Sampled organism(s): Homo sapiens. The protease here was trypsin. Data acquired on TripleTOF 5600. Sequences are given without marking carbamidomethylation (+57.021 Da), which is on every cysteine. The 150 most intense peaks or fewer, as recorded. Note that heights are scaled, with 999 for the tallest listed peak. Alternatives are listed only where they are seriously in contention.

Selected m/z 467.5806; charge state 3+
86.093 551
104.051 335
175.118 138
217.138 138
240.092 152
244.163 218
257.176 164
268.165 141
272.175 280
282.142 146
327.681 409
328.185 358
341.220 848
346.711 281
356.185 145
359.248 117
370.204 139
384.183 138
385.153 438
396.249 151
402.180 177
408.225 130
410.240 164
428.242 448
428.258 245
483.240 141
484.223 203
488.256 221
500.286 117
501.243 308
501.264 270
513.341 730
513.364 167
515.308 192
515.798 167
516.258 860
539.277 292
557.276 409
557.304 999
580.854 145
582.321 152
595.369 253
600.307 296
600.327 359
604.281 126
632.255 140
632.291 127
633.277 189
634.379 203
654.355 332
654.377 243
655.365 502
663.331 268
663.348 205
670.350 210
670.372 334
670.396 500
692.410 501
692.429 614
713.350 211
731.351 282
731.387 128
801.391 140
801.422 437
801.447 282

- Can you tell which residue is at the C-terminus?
  Lysine (K)

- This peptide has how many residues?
  12 residues.

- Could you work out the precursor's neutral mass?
  The neutral mass is 1399.720 Da, from (m/z − 1.00728) × 3.

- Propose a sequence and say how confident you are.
  QICVVMLESPPK
Confidence: near certain, 99%

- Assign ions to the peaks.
  y2: 244.163
y3: 341.220
y4: 428.258
y5: 557.304
y6: 670.372
y7: 801.422
y9(2+): 500.286
b3: 402.180
b4: 501.243
b5: 600.327
b6: 731.351
y4-H2O: 410.240
y5-H2O: 539.277
b3-NH3: 385.153
b4-H2O: 483.240
b4-NH3: 484.223
b5-H2O: 582.321
b6-H2O: 713.350
immonium M: 104.051

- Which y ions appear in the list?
  y2, y3, y4, y5, y6, y7 and y9.

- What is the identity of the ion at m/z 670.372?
  m/z 670.372 is due to y6, that is, the last 6 residues (LESPPK), charge 1+.